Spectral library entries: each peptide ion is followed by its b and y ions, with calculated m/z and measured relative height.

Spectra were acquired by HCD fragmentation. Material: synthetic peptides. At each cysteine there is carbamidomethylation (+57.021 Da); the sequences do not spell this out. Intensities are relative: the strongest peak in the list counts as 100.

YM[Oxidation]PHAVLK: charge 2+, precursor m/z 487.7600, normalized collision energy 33
147.113:25.6 = y1
260.197:10.6 = y2
284.184:4.3 = y5^2
308.631:2.1 = b5^2
311.106:16.7 = b2
332.711:15.9 = y6^2
359.265:6.2 = y3
406.228:12.2 = y7^2
430.302:20.9 = y4
545.218:2.4 = b4
567.361:14.9 = y5
616.255:7.1 = b5
664.414:100.0 = y6
715.323:6.2 = b6
811.449:2.5 = y7
828.407:2.1 = b7

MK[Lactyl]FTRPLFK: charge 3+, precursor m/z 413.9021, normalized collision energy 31
147.113:85.1 = y1
204.136:20.3 = y3^2
294.181:56.0 = y2
330.713:1.4 = y5^2
332.164:26.7 = b2
368.694:17.5 = b5^2
381.237:29.9 = y6^2
407.265:0.6 = y3
417.221:11.5 = b6^2
454.771:81.1 = y7^2
473.763:7.8 = b7^2
479.232:5.3 = b3
504.318:12.9 = y4
547.297:6.6 = b8^2
554.829:100.0 = y8^2
580.280:3.4 = b4
660.419:7.4 = y5
736.381:4.2 = b5
761.467:16.4 = y6
908.535:12.7 = y7
946.518:5.3 = b7

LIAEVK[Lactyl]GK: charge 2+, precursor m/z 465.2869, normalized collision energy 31
147.113:34.0 = y1
204.134:3.4 = y2
227.175:19.3 = b2
298.213:2.9 = b3
352.203:1.6 = y6^2
404.250:14.8 = y3
427.255:1.0 = b4
503.319:17.3 = y4
632.361:10.0 = y5
703.398:100.0 = y6
726.440:0.2 = b6
816.483:9.5 = y7

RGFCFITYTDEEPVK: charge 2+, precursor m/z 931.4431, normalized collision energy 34
147.113:53.0 = y1
214.130:1.5 = b2
246.181:18.4 = y2
343.234:100.0 = y3
361.198:1.5 = b3
441.718:5.7 = b7^2
472.277:8.8 = y4
521.229:5.9 = b4
601.319:17.3 = y5
631.287:1.9 = b10^2
668.297:9.9 = b5
695.808:2.0 = b11^2
716.346:4.1 = y6
781.381:23.5 = b6
817.394:4.1 = y7
882.429:27.0 = b7
980.457:1.6 = y8
1045.492:15.1 = b8
1081.505:5.3 = y9
1146.540:11.0 = b9
1194.589:1.5 = y10
1261.567:65.6 = b10
1390.610:30.6 = b11
1519.652:73.5 = b12
1715.773:4.0 = b14

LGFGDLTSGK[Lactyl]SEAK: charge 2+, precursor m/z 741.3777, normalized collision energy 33
147.113:17.6 = y1
171.113:14.6 = b2
218.150:13.3 = y2
318.181:3.1 = b3
347.193:4.9 = y3
375.203:2.7 = b4
434.225:24.0 = y4
490.230:14.0 = b5
603.314:3.3 = b6
634.341:5.2 = y5
691.362:26.8 = y6
778.394:61.1 = y7
879.442:100.0 = y8
992.526:41.4 = y9
1107.553:21.9 = y10
1164.574:56.7 = y11
1311.643:8.2 = y12
1368.664:18.3 = y13

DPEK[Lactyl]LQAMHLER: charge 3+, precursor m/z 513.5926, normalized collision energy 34
175.119:100.0 = y1
213.087:30.1 = b2
277.656:44.7 = y4^2
304.162:27.9 = y2
342.130:18.1 = b3
343.176:9.6 = y5^2
378.695:22.7 = y6^2
417.246:58.6 = y3
442.724:14.2 = y7^2
499.266:29.9 = y8^2
542.246:14.2 = b4
554.305:92.5 = y4
561.766:11.8 = b9^2
599.324:17.4 = y9^2
655.330:16.8 = b5
663.845:10.2 = y10^2
685.345:55.3 = y5
712.372:5.9 = y11^2
756.382:78.8 = y6
783.388:10.0 = b6
854.425:5.3 = b7
884.441:61.2 = y7
997.525:44.2 = y8
1122.525:6.1 = b9